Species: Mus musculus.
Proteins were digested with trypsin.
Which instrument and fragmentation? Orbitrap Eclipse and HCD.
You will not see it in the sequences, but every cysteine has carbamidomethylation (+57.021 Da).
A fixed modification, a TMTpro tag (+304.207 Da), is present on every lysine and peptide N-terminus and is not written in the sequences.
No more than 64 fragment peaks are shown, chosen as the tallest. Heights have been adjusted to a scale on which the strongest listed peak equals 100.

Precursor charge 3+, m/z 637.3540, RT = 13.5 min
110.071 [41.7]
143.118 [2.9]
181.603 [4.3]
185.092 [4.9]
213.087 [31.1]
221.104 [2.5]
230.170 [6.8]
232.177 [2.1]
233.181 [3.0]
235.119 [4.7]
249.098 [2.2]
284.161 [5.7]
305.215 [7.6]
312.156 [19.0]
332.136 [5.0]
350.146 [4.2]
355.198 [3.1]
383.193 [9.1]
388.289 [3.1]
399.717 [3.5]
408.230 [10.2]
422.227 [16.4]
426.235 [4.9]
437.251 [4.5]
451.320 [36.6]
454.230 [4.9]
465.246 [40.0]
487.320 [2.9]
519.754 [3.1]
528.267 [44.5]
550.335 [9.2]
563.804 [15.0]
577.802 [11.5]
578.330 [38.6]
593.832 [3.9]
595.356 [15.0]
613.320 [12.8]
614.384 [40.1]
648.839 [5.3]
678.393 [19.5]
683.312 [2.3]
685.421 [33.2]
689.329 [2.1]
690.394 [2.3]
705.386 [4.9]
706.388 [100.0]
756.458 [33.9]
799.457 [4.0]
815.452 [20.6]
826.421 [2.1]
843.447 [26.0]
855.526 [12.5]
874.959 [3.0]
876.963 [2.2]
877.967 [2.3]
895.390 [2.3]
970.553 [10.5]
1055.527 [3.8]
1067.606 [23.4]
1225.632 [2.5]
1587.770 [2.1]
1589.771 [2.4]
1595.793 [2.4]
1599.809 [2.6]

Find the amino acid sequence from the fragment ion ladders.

The neutral mass calculated from the precursor m/z 637.3540 and charge 3+ is 1909.040 Da.

Here is the y series, read from the C-terminus and starting from water plus a proton (19.018):
y1 451.320: +432.302 = K(+304.21)
y2 614.384: +163.064 = Y
y3 685.421: +71.037 = A
y4 756.458: +71.037 = A
y5 855.526: +99.068 = V
y6 970.553: +115.027 = D
y7 1067.606: +97.053 = P
Step from the last y ion to MH+: 842.44 = a stretch that the mass alone does not identify

b series, read from the N-terminus, starting from a proton (1.007):
b1 465.246: +464.239 = C(+57.02) with the terminal +304.21
b2 578.330: +113.084 = L/I
b3 706.388: +128.058 = Q
b4 843.447: +137.059 = H
b6 1055.527: +212.080 = a gap that could be D + P
b8 1225.632: +170.105 = a gap that could be A + V, or G + L/I
What remains between the final b ion and the whole peptide (MH+, less water)? 666.40 = a stretch that the mass alone does not identify

We match the spectrum to CLQHPDVAAYK, calculated mass 1909.038 Da. These steps cannot tell L from I.

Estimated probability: 99%
Labelled peaks:
mz,ion
706.388,b3
528.267,b6++
110.071,Imm-H
614.384,y2
465.246,b1
578.330,b2
451.320,y1
756.458,y4
685.421,y3
213.087,int(PD)
843.447,b4
1067.606,y7
815.452,a4
678.393,a3
312.156,int(PDV)
422.227,b4++
613.320,b8++
855.526,y5
577.802,b7++
970.553,y6
550.335,a2
383.193,int(PDVA)
305.215,whole tag
648.839,b9++
185.092,int(PD-CO)
454.230,int(PDVAA)
235.119,int(HP)
437.251,a1
350.146,int(HPD)
593.832,y8-H2O++
1055.527,b6
519.754,b6-NH3++
1225.632,b8
826.421,b4-NH3